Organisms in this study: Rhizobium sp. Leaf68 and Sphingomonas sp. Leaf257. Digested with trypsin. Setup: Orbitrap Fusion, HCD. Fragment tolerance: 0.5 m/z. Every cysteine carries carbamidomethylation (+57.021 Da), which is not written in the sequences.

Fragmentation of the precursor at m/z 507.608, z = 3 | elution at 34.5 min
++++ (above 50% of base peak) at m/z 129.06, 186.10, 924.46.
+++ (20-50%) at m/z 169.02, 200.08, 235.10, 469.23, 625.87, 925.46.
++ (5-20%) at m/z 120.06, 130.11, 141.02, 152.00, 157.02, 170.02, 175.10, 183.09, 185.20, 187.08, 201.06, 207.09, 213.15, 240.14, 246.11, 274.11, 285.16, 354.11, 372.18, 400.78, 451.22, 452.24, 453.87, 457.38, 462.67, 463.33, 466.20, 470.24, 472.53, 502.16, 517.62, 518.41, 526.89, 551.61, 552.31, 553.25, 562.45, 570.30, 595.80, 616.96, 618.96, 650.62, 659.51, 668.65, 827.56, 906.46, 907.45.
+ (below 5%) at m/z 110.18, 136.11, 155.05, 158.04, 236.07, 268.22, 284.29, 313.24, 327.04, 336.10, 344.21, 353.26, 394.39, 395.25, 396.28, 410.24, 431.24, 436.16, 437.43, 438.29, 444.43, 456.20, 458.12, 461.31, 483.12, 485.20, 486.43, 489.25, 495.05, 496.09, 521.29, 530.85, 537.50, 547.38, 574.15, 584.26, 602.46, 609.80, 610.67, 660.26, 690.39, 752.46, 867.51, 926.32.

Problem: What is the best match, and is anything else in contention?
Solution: GQVLAKPGSITPHTD [almost certain, 99%]

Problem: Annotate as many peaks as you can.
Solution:
ion	m/z
b2-NH3	169.02
b2	186.10
y2	235.10
b3	285.16
y3-H2O	354.11
y3	372.18
y4-H2O or b5-H2O	451.22
y9-H2O^2	453.87
y9^2	462.67
y4	469.23
y4 M+1	470.24
y10^2 or b11^2	526.89
y5-H2O	552.31
y11^2	562.45
y5	570.30
y12^2	618.96
y13-H2O^2	659.51
y13^2	668.65
y9-H2O	906.46
y9-H2O M+1	907.45
y9	924.46
y9 M+1	925.46

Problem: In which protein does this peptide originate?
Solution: Elongation factor Tu (tuf, A0A147J9N6, Sphingomonas sanguinis), residues 293 to 307.

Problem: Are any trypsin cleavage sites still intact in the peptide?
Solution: Missed cleavages: none.

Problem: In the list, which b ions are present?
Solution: b2 and b3.

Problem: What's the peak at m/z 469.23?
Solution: m/z 469.23 is due to y4, that is, the last 4 residues (PHTD), charge 1+.